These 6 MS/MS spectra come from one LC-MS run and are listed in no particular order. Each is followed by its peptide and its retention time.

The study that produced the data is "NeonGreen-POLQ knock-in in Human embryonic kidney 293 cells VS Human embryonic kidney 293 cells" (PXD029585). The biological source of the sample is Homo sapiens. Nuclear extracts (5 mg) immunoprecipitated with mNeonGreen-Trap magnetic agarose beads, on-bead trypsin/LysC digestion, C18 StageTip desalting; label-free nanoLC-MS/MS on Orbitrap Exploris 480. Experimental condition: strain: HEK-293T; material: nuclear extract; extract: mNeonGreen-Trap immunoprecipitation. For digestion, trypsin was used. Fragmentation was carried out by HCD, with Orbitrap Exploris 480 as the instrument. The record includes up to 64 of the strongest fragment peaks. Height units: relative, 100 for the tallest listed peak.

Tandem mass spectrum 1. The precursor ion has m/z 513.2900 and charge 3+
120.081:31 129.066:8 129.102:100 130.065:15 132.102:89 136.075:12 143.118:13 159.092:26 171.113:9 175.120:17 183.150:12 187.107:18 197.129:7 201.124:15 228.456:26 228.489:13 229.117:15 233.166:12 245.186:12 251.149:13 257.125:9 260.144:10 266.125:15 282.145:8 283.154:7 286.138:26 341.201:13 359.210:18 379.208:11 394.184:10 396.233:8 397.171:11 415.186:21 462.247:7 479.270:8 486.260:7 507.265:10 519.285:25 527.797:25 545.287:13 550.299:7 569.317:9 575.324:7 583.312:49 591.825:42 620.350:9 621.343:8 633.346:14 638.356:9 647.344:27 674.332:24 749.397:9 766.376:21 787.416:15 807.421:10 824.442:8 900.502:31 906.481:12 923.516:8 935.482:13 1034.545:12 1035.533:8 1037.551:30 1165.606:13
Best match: KMVWEILHQQLL, 99%
Fragment matches: y1+ = 132.102, imm. W = 159.092, y2+ = 245.186, b2+ = 260.144, b3-H2O+ = 341.201, b3+ = 359.210, int(LHQ) = 379.208, int(HQQ) = 394.184, int(LHQQ) = 507.265, b8++ = 519.285, b4+ = 545.287, b9++ = 583.312, y5-NH3+ = 621.343, y5+ = 638.356, b10++ = 647.344, b5+ = 674.332, b6+ = 787.416, b7+ = 900.502, b8+ = 1037.551, b9+ = 1165.606
Elution time: 76.3 minutes

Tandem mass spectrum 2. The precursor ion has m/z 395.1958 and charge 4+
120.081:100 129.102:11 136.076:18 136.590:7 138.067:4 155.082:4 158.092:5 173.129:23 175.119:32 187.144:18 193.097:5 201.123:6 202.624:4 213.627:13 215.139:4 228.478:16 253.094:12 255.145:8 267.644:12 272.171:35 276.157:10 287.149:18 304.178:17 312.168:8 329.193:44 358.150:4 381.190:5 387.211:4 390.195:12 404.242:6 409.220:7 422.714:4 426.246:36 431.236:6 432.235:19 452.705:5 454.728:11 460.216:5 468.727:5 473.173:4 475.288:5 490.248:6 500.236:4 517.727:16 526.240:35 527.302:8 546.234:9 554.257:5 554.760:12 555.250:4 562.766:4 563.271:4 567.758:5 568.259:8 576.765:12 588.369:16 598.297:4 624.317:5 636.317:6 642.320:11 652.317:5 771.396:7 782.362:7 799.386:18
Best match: FRQFGYHDTPGPR, 99%
Fragment matches: imm. F = 120.081, imm. Y = 136.076, y2++ = 136.590, int(PG) = 155.082, y1-NH3+ = 158.092, y1+ = 175.119, y4++ = 213.627, int(HD) = 253.094, y2-NH3+ = 255.145, y2+ = 272.171, b2-NH3+ = 287.149, b2+ = 304.178, y3-NH3+ = 312.168, y3+ = 329.193, int(GYH) = 358.150, y7-H2O++ = 381.190, y7++ = 390.195, a3+ = 404.242, y4-NH3+ = 409.220, y4+ = 426.246, b3+ = 432.235, b7-NH3++ = 460.216, b7++ = 468.727, y9++ = 500.236, b8-NH3++ = 517.727, b8++ = 526.240, b9-H2O++ = 567.758, b9++ = 576.765, y6+ = 642.320, a6+ = 771.396, b6-NH3+ = 782.362, b6+ = 799.386
Elution time: 32.7 minutes

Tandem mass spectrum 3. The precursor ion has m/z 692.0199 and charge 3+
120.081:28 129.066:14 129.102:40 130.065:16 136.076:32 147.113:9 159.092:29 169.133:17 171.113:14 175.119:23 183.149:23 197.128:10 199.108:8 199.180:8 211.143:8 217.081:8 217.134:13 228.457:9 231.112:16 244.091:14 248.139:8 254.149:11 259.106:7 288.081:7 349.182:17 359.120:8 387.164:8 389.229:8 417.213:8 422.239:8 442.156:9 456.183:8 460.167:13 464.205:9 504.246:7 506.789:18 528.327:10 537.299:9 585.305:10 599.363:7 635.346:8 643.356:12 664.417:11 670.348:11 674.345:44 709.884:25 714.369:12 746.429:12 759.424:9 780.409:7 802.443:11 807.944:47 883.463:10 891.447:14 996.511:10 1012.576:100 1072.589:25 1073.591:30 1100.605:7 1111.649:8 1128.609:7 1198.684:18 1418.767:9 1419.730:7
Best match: AGDDTPVGYSVPIKPLDSSR, 99%
Fragment matches: b2+ = 129.066, imm. Y = 136.076, int(PV-CO) = 169.133, int(TP-CO) = 171.113, y1+ = 175.119, int(PI-CO) = 183.149, int(PV) = 197.128, int(TP) = 199.108, int(PI) = 211.143, int(DT) = 217.081, b3+ = 244.091, int(PVG) = 254.149, int(GDD) = 288.081, y3+ = 349.182, b4+ = 359.120, int(PVGY) = 417.213, b5-H2O+ = 442.156, b5+ = 460.167, y4+ = 464.205, int(PVGYS) = 504.246, y9++ = 506.789, y6+ = 674.345, y13++ = 709.884, y14++ = 759.424, y7+ = 802.443, y15++ = 807.944, y9+ = 1012.576, y10+ = 1111.649, y11+ = 1198.684, y13+ = 1418.767
Elution time: 58.4 minutes

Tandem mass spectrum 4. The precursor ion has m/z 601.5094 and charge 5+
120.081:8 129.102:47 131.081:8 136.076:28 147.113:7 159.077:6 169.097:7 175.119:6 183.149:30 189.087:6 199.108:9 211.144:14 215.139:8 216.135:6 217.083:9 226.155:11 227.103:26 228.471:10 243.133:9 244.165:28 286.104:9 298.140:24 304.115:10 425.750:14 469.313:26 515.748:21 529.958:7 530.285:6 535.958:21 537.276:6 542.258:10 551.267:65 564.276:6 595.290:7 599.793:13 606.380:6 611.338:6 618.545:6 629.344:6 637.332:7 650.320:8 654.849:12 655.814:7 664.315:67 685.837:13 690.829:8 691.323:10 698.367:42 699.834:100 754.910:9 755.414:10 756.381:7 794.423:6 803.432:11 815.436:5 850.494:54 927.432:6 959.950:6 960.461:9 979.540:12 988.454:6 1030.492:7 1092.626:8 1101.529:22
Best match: KTRQDGSQEAPEAPLSSELEPFHPKPK, 99%
Fragment matches: imm. F = 120.081, y1-H2O+ = 129.102, y1+ = 147.113, int(AP) = 169.097, int(PL-CO) = 183.149, int(SE-CO) = 189.087, int(PE-CO) = 199.108, int(PL) = 211.144, int(EL-CO) = 215.139, int(SE) = 217.083, y2-H2O+ = 226.155, int(PE) = 227.103, int(EL) = 243.133, y2+ = 244.165, int(SSE-H2O) = 286.104, int(EAP) = 298.140, int(SSE) = 304.115, y7++ = 425.750, y4+ = 469.313, b9++ = 515.748, y14+++ = 535.958, b10-H2O++ = 542.258, b10++ = 551.267, b11++ = 599.793, y10++ = 611.338, y11++ = 654.849, b12++ = 664.315, b13-H2O++ = 690.829, b13-NH3++ = 691.323, y12++ = 698.367, b13++ = 699.834, y13++ = 754.910, y13++ iso1 = 755.414, y14-H2O++ = 794.423, y14++ = 803.432, y7+ = 850.494, y8+ = 979.540, b9+ = 1030.492, y9+ = 1092.626, b10+ = 1101.529
Elution time: 42.4 minutes

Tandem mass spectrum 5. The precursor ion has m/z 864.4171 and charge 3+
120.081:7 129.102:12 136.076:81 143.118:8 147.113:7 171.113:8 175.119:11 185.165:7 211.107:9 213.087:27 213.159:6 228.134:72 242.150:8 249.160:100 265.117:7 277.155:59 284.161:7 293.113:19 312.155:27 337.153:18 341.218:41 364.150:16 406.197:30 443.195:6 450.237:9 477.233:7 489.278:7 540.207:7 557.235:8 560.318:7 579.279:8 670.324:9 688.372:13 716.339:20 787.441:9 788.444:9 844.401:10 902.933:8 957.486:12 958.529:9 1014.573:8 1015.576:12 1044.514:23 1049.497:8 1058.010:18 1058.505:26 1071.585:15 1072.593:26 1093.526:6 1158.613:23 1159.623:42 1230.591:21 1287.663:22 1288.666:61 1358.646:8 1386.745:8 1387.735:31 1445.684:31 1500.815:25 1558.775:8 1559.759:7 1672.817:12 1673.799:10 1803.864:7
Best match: IYEAPDVMNLSQWSLQHEISCK, 99%
Fragment matches: y1-H2O+ = 129.102, imm. Y = 136.076, y1+ = 147.113, int(PD) = 213.087, int(NL) = 228.134, int(LQ) = 242.150, a2+ = 249.160, int(YE-CO) = 265.117, b2+ = 277.155, int(YE) = 293.113, int(PDV) = 312.155, y3+ = 337.153, int(YEA) = 364.150, b3+ = 406.197, int(PDVM) = 443.195, y4+ = 450.237, b4+ = 477.233, int(PDVMN) = 557.235, y5+ = 579.279, int(PDVMNL) = 670.324, y6+ = 716.339, y7+ = 844.401, y8+ = 957.486, y9+ = 1044.514, y18-NH3++ = 1049.497, y18++ = 1058.010, y18++ iso1 = 1058.505, y19++ = 1093.526, y10+ = 1230.591, y11+ = 1358.646, y12+ = 1445.684, y13+ = 1558.775, y14+ = 1672.817, y15+ = 1803.864
Elution time: 80.1 minutes

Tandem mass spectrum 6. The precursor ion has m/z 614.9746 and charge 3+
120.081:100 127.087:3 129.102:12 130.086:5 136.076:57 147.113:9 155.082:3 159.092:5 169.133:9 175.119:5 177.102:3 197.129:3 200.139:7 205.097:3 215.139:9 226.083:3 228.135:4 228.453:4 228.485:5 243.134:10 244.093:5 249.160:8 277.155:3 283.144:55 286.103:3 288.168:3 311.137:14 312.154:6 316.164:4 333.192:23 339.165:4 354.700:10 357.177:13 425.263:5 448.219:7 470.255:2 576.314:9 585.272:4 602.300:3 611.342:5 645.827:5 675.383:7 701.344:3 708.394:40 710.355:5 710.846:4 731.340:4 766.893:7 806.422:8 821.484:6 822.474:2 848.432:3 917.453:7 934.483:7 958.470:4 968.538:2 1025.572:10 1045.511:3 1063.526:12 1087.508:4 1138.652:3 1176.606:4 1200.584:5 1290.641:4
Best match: FYLENLEQMVKDWK, 99%
Fragment matches: imm. F = 120.081, y1-H2O+ = 129.102, y1-NH3+ = 130.086, imm. Y = 136.076, y1+ = 147.113, imm. W = 159.092, int(NL-CO) = 200.139, int(LE-CO) = 215.139, int(EN-H2O) = 226.083, int(NL) = 228.135, int(LE) = 243.134, int(EN) = 244.093, int(YL-CO) = 249.160, int(YL) = 277.155, a2+ = 283.144, b2+ = 311.137, y2-NH3+ = 316.164, y2+ = 333.192, int(LEN-H2O) = 339.165, int(LEN) = 357.177, y3+ = 448.219, y4+ = 576.314, y10++ = 645.827, y5+ = 675.383, y11-H2O++ = 701.344, y11++ = 710.355, y12++ = 766.893, y6+ = 806.422, y13++ = 848.432, y7-NH3+ = 917.453, y7+ = 934.483, y8-H2O+ = 1045.511, y8+ = 1063.526, y9+ = 1176.606, y10+ = 1290.641
Likely co-fragmented peptide: FGPVDSTLGFLPWHIR/3 at m/z 614.66, with y1+ = 175.119, b2+ = 205.097, y3+ = 425.263, y4+ = 611.342, y5+ = 708.394, y8+ = 1025.572, y9+ = 1138.652
Elution time: 88.5 minutes